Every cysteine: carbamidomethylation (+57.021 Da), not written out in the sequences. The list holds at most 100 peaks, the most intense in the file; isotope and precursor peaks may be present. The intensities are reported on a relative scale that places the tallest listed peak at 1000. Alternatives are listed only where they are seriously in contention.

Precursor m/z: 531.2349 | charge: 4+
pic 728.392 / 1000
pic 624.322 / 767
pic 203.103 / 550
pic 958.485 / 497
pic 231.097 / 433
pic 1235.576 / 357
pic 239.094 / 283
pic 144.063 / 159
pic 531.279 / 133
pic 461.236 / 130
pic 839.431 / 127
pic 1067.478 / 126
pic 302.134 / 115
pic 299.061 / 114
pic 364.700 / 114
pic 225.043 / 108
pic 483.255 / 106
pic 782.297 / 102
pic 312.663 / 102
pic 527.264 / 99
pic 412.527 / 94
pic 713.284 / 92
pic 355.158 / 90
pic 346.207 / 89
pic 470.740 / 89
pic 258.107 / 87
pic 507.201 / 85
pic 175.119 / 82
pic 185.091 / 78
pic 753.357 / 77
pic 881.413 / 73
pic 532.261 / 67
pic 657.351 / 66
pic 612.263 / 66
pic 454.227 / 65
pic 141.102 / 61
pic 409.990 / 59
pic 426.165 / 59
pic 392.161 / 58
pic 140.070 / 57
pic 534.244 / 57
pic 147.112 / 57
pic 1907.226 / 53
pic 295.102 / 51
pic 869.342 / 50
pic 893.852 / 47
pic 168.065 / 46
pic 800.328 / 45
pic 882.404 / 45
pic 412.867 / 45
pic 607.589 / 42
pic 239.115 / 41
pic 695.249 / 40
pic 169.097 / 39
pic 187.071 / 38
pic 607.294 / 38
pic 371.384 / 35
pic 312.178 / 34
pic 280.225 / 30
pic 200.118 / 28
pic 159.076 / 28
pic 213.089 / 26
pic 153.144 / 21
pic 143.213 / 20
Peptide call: STHTDGGGSSPAGEQEPSQHR
Confidence: 0.99
Modifications: none | Chemical formula: C83H128N30O36 | Error: -0.1 ppm | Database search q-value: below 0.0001 | From protein: Papilin (PAPLN, O95428) | Residues: 822-842 | Species: Homo sapiens | Residues the ladder does not order: S1-G8, P11-A12, G13-E14, S18-Q19
Labelled peaks: 175.119 y1, 258.107 int. AGE, 312.178 y2, 312.663 y5^2+, 355.158 int. QEP, 412.527 y11^3+, 527.264 y4, 534.244 y9^2+, 607.294 y5-NH3, 612.263 int. PAGEQE, 624.322 y5, 713.284 b8, 753.357 y6, 782.297 b9-H2O, 800.328 b9, 869.342 b10-H2O, 881.413 y7, 1067.478 y9, 1235.576 y11

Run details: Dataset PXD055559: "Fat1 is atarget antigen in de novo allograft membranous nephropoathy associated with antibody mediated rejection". Biological source: Homo sapiens. Experimental condition: material: kidney allograft glomeruli (laser-microdissected, FFPE). The protein sample was treated with trypsin for digestion. Analysis was carried out on Q Exactive.